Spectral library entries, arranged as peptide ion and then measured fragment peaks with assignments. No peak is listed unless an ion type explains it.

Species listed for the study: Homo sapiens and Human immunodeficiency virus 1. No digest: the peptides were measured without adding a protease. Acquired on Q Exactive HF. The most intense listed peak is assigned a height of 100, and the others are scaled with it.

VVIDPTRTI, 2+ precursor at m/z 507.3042
<peaks>
72.081 : 73 immonium V
74.060 : 11 immonium T
86.097 : 91 immonium L/I
132.102 : 9 y1
171.149 : 72 a2
199.108 : 3 internal PT
199.144 : 53 b2
201.123 : 7 internal ID-CO
229.118 : 8 internal ID
587.351 : 100 y5
702.378 : 23 y6
815.461 : 30 y7
</peaks>
Conf.: 98%

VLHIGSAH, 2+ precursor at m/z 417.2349
<peaks>
60.045 : 2 immonium S
72.081 : 29 immonium V
86.097 : 28 immonium L/I
110.071 : 69 immonium H
138.066 : 3 y1-H2O
156.077 : 61 y1
185.165 : 31 a2
209.104 : 1 y2-H2O
213.160 : 6 b2
223.155 : 15 internal LH-CO
227.114 : 5 y2
251.150 : 23 internal LH
302.154 : 1 y6-H2O^2
314.146 : 3 y3
332.208 : 4 b3-H2O
350.219 : 33 b3
353.157 : 5 y4-H2O
364.234 : 2 internal LHI
371.167 : 38 y4
395.203 : 1 internal HIGS
463.302 : 2 b4
466.241 : 12 y5-H2O
484.251 : 34 y5
621.310 : 100 y6
660.381 : 2 b7-H2O
734.391 : 17 y7
833.461 : 10 precursor
</peaks>
Conf.: 99%